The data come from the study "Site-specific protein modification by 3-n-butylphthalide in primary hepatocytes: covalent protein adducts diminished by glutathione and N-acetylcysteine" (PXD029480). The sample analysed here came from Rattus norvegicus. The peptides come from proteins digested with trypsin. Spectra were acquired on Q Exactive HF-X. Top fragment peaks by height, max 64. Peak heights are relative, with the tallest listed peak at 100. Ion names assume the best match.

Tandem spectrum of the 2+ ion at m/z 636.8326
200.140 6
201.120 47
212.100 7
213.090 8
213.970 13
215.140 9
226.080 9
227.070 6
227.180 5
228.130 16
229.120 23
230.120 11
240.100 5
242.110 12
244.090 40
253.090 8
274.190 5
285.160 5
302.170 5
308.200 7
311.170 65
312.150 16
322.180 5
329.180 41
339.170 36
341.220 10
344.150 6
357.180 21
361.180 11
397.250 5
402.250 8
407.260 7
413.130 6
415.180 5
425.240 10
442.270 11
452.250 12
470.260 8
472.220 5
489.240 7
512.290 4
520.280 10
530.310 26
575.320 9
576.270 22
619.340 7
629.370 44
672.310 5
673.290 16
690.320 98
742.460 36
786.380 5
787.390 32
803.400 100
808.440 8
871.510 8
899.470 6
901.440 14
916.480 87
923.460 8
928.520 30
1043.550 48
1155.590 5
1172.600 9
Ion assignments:
b3-H2O	226.080
b3	244.090
a4	329.180
b4-H2O	339.170
internal-LIN	341.220
y3-NH3	344.150
b4	357.180
y3	361.180
b5-H2O	452.250
b5	470.260
y4-NH3	472.220
y4	489.240
y5	576.270
y6-H2O	672.310
y6-NH3	673.290
y6	690.320
y7-NH3	786.380
y7	803.400
y8-NH3	899.470
y8	916.480
Best hit: EGGILINSQGER
Confidence in the match: near certain
Runners-up: none close
Precursor error: +2.9 ppm
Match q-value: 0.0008
Organism: Rattus norvegicus
Peptide ends: one end was not made by the enzyme